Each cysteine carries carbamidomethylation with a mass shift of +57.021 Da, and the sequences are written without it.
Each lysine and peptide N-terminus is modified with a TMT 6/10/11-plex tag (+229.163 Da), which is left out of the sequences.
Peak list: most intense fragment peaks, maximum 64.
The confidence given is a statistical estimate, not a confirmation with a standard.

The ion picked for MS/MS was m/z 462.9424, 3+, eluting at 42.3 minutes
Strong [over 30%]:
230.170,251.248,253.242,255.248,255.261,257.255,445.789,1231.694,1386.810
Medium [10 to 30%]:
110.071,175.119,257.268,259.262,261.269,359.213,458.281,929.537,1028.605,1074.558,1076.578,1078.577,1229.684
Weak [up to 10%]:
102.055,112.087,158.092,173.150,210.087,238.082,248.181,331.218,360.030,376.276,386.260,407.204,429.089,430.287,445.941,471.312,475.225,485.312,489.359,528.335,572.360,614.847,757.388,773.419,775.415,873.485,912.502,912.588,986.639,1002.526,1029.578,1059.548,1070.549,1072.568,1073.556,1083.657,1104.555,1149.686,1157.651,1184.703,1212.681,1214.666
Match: EVPKGNER
Posterior probability: 99%
Other possibilities: none
Formula: C54[13C]8H105N15[15N]2O18
Monoisotopic mass: 1385.8033 Da
Precursor mass error: +1.5 ppm
Bond coverage: 6 of 7
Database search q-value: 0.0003
Protein match: Cathepsin K (A0A3Q2DBK8)
Protein positions: 230-237
Organism: Cyprinodon variegatus
What each peak is: 102.055 -> immonium E; 112.087 -> immonium R-NH3; 158.092 -> y1-NH3; 175.119 -> y1; 230.170 -> whole tag; 331.218 -> a1; 359.213 -> b1; 430.287 -> a2; 458.281 -> b2; 475.225 -> y4; 485.312 -> b5(2+); 912.502 -> y6-NH3; 912.588 -> b4; 929.537 -> y6; 1028.605 -> y7; 1083.657 -> b6; 1386.810 -> p

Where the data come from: Sample: Cyprinodon variegatus. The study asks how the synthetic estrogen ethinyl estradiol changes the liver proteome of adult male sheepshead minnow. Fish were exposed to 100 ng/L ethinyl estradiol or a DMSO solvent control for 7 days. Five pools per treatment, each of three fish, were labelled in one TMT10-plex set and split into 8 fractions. Recorded for this sample: run type: fraction series; material: liver; sex: male; TMT mix: 5 ethinyl estradiol 100 ng/L pools and 5 solvent control (DMSO) pools; time: 7 days exposure. Protein digestion was performed with trypsin. The experiment used LTQ Orbitrap Elite as its mass spectrometer.